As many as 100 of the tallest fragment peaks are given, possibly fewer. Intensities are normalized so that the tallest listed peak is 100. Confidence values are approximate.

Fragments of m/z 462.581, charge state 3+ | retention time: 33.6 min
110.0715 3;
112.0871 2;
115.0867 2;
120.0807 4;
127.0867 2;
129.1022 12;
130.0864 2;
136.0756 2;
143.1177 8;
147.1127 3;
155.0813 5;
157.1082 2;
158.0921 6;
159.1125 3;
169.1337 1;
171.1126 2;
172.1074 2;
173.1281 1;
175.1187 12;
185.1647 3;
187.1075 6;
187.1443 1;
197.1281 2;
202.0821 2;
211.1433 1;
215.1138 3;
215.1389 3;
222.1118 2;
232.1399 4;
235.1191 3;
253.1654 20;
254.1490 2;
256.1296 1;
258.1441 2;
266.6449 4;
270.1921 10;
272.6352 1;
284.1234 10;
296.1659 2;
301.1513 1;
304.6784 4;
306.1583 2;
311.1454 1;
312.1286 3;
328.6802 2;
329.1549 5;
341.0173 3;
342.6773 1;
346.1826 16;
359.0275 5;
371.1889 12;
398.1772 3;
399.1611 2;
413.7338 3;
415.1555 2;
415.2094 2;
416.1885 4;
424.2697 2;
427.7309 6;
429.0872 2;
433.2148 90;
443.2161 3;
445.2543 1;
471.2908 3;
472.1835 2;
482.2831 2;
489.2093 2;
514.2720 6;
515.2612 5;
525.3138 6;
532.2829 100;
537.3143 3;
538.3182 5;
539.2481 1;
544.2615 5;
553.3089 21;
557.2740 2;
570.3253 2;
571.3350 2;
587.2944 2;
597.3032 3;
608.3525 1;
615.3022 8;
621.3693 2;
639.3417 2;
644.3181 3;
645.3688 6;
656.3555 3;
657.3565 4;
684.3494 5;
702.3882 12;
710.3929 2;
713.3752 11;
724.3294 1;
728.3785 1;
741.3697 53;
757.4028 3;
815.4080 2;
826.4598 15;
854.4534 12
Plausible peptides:
1) LRPGEMGIVSNGR, very high
Mods: none; Chemical formula: C57H100N20O18S; Explained intensity: 76%; Cleavages seen: 10 of 12; Protein: UDP-glucose:glycoprotein glucosyltransferase 2 (UGGT2, Q9NYU1); Precursor neutral mass: 1384.721 Da; Stretches of unproven order: L1-R2, P3-G4
Fragment annotation:
  175.1187 y1
  232.1399 y2
  346.1826 y3
  433.2148 y4
  532.2829 y5
  266.6449 y5^2
  645.3688 y6
  702.3882 y7
  270.1921 b2
  424.2697 b4
  553.3089 b5
  684.3494 b6
  342.6773 b6^2
  741.3697 b7
  371.1889 b7^2
  854.4534 b8
  427.7309 b8^2
  157.1082 y1-H2O
  158.0921 y1-NH3
  215.1138 y2-NH3
  329.1549 y3-NH3
  416.1885 y4-NH3
  514.2720 y5-H2O
  515.2612 y5-NH3
  253.1654 b2-NH3
  127.0867 b2-NH3^2
  597.3032 b12-H2O^2
  525.3138 a5
  656.3555 a6
  713.3752 a7
  826.4598 a8
  143.1177 int GI-CO
  155.0813 int PG
  159.1125 int VS-CO
  171.1126 int GI
  187.1075 int VS
  202.0821 int SN
  284.1234 int PGE
  301.1513 int VSN
  472.1835 int PGEMG
  112.0871 immonium R-NH3

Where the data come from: Taxon: Homo sapiens. Protease used: trypsin. Precursor fragmentation: HCD.